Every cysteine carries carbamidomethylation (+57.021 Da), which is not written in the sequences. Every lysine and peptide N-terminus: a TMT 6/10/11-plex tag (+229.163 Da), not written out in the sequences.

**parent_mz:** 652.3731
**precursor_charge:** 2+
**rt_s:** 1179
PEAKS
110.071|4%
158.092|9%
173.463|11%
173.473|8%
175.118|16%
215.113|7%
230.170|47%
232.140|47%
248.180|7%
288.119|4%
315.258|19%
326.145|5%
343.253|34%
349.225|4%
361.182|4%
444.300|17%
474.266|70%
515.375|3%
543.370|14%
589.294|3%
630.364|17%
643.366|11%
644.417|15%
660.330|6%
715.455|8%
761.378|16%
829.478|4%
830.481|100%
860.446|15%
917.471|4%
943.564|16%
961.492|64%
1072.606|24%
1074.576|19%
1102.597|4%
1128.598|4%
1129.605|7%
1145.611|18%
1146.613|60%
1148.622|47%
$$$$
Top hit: ITVTADIEGR
Assignment confidence: 99%
Other candidates: nothing close
Calculated mass: 1302.7346 Da
Matched intensity: 72%
Bond coverage: 9 of 9
Taxon: Chaetomium thermophilum
Measured neutral mass: 1302.732 Da
Residues the ladder does not order: none
Ions assigned: 175.118: y_1 | 232.140: y_2 | 361.182: y_3 | 474.266: y_4 | 589.294: y_5 | 660.330: y_6 | 761.378: y_7 | 860.446: y_8 | 961.492: y_9 | 343.253: b_1 | 444.300: b_2 | 543.370: b_3 | 644.417: b_4 | 715.455: b_5 | 830.481: b_6 | 943.564: b_7 | 1072.606: b_8 | 158.092: y_1-NH3 | 215.113: y_2-NH3 | 315.258: a_1 | 515.375: a_3 | 643.366: precursor-H2O++ | 288.119: int. TAD | 230.170: intact tag

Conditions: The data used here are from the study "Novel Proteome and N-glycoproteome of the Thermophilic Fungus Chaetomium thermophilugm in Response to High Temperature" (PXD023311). Sample source (organism): Thermochaetoides thermophila. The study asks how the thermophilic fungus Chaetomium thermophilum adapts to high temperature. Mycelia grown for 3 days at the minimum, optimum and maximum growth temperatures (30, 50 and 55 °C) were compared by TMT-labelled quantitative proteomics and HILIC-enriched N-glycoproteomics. Sample details: strain: CGMCC 3.17990; material: mycelium; medium: CCM medium; time: 3 days growth; temperature: 30, 50 and 55 °C mixed in one TMT set; fraction: 13. Protein cleavage by trypsin. Spectra were acquired by HCD fragmentation; the instrument was Q Exactive Plus.